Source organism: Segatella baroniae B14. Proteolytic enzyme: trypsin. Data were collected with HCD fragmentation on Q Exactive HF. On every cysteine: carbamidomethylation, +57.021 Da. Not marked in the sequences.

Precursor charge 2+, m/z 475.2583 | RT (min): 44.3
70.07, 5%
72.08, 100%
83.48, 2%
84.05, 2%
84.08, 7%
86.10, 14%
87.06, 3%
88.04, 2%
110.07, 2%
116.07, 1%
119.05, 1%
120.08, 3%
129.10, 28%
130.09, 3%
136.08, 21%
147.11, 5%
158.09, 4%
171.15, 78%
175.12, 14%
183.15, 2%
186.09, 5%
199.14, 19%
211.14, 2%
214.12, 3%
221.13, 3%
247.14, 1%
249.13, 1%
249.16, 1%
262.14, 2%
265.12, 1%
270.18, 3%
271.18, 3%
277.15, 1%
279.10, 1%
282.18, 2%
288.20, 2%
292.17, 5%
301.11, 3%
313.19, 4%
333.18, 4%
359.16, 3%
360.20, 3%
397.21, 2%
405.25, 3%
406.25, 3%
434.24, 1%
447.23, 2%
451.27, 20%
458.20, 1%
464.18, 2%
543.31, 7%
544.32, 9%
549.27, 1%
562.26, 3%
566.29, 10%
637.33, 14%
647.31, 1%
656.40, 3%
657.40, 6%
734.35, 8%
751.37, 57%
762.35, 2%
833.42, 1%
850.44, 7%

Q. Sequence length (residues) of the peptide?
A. Number of residues: 8.

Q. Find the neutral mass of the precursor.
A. Subtract 1.00728 from the m/z and multiply the result by 2: 948.502 Da.

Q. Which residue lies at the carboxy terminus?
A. Arginine, i.e. R.

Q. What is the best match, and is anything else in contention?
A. VVNADYLR (confidence 99%)

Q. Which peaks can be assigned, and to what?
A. 72.08 is V immonium, 171.15 is a2, 751.37 is y6, 136.08 is Y immonium, 451.27 is y3, 199.14 is b2, 86.10 is L/I immonium, 637.33 is y5, 175.12 is y1, 566.29 is y4, 734.35 is y6-NH3, 850.44 is y7, 186.09 is int(NA), 158.09 is y1-NH3, 313.19 is b3, 87.06 is N immonium, 214.12 is int(VN), 301.11 is int(NAD), 271.18 is y2-NH3, 288.20 is y2, 464.18 is int(NADY), 88.04 is D immonium, 434.24 is y3-NH3, 279.10 is int(DY), 833.42 is y7-NH3, 277.15 is int(YL), 249.16 is int(YL-CO), 549.27 is y4-NH3
Likely co-fragmented peptide: YKIPIADK (2+, m/z 474.28): 147.11 is y1, 262.14 is y2, 292.17 is b2, 333.18 is y3, 405.25 is b3, 543.31 is y5, 656.40 is y6